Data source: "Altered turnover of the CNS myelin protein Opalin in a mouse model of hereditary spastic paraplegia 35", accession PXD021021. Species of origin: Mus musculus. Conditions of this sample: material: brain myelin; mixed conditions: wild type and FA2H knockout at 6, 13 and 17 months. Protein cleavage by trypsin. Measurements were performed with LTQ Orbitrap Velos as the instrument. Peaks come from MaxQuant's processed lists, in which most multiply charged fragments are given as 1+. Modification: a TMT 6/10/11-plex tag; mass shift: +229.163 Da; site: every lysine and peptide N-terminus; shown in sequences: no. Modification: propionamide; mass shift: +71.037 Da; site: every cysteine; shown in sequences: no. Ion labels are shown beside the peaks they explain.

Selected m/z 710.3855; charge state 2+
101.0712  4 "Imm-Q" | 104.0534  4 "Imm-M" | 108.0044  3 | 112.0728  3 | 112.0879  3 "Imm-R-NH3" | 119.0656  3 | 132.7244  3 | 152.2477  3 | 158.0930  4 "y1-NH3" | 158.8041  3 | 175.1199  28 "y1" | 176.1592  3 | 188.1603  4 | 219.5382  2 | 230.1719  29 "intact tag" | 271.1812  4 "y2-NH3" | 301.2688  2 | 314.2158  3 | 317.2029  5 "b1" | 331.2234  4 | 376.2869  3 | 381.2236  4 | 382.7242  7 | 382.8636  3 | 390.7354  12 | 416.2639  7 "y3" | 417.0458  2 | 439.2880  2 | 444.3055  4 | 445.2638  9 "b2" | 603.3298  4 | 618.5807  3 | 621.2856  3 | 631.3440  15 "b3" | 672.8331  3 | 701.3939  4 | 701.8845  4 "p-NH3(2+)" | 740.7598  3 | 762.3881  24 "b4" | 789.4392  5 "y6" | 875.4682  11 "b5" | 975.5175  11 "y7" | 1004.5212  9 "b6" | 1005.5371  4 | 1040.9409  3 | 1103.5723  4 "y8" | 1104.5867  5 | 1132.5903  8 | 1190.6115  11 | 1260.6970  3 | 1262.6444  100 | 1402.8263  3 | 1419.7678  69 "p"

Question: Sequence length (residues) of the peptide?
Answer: 9 residues in total.

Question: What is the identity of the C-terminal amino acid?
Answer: Arginine, R.

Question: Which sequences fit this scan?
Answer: {"SQWMLEQLR": "99%"}

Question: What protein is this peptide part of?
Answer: Syntaxin-binding protein 6 (Stxbp6, Q8R3T5), residues 78 to 86.

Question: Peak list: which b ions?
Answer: b1, b2, b3, b4, b5 and b6.

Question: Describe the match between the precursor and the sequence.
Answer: Using the theoretical m/z of 710.3844, one obtains an error of +1.5 ppm.